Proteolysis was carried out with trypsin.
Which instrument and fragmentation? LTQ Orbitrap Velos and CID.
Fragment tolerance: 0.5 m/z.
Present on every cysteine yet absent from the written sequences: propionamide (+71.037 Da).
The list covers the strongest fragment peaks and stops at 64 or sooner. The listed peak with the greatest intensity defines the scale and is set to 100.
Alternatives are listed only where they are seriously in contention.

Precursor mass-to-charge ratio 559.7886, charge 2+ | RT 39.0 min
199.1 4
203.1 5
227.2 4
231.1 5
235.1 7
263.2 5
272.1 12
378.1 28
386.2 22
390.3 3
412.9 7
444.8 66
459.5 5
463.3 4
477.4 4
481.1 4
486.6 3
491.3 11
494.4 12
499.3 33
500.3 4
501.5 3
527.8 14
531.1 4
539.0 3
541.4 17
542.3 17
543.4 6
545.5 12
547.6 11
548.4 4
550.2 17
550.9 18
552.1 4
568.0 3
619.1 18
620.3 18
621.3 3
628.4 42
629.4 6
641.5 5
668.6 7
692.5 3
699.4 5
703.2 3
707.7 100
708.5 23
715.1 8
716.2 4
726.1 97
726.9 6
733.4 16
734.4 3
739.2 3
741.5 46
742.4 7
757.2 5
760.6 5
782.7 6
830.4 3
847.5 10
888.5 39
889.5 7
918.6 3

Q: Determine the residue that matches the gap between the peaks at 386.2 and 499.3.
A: The peaks are 113.1 apart, matching leucine or isoleucine (L/I) with residue mass 113.1.

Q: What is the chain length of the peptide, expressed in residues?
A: A total of 9 residues.

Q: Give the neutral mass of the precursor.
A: With 1.00728 as the proton mass, (m/z − 1.00728) × 2 = 1117.563 Da.

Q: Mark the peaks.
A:
| m/z | ion |
|---|---|
| 272.1 | y2 |
| 386.2 | y3 |
| 499.3 | y4 |
| 628.4 | y5 |
| 741.5 | y6 |
| 888.5 | y7 |
| 444.8 | y7 2+ |
| 494.4 | y8 2+ |
| 231.1 | b2 |
| 378.1 | b3 |
| 491.3 | b4 |
| 620.3 | b5 |
| 733.4 | b6 |
| 847.5 | b7 |
| 830.4 | b7-NH3 |
| 203.1 | a2 |
| 550.9 | precursor-H2O 2+ |
| 500.3 | y4 isotope |
| 621.3 | b5 isotope |
| 629.4 | y5 isotope |
| 734.4 | b6 isotope |
| 742.4 | y6 isotope |
| 889.5 | y7 isotope |

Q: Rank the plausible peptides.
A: MVM[Oxidation]IEINPR [very high]

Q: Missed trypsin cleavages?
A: The peptide contains none.

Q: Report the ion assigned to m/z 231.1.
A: You are looking at b2 at m/z 231.1, which corresponds to the first 2 residues (MV), charge 1+.